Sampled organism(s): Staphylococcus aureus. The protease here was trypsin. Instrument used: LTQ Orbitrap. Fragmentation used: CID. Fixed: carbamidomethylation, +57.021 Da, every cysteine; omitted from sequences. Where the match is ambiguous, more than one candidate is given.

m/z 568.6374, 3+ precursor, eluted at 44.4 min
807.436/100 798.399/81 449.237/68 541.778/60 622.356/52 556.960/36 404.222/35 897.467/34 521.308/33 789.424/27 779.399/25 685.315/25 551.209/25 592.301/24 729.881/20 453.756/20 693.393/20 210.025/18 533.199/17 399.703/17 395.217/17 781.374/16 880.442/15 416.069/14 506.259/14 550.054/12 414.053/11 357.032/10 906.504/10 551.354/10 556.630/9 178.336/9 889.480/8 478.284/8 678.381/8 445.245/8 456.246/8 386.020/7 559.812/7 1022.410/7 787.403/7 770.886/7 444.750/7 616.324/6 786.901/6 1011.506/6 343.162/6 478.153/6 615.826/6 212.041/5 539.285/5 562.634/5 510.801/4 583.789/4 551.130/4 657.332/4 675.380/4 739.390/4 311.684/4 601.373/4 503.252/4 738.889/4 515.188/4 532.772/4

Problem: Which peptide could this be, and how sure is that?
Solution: INDINDLVNATFQVK
ID confidence: 0.99

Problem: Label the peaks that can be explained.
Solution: 311.684 [y5 2+], 343.162 [b3], 395.217 [y7-H2O 2+], 404.222 [y7 2+], 444.750 [y8-H2O 2+], 445.245 [y8-NH3 2+], 453.756 [y8 2+], 456.246 [b4], 521.308 [y4], 562.634 [precursor-H2O 3+], 615.826 [y11-H2O 2+], 616.324 [y11-NH3 2+], 622.356 [y5], 675.380 [y6-H2O], 685.315 [b6], 693.393 [y6], 729.881 [y13-H2O 2+], 738.889 [y13 2+], 739.390 [y13 2+ isotope], 781.374 [b7-NH3], 786.901 [y14-H2O 2+], 787.403 [y14-NH3 2+], 789.424 [y7-H2O], 798.399 [b7], 807.436 [y7], 880.442 [b8-NH3], 889.480 [y8-NH3], 897.467 [b8], 906.504 [y8], 1011.506 [b9]

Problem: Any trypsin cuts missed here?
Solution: Zero missed sites.

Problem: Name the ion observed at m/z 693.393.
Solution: Identity of m/z 693.393: y6 - the last 6 residues (ATFQVK), charge 1+.

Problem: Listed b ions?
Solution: b3, b4, b6, b7, b8 and b9.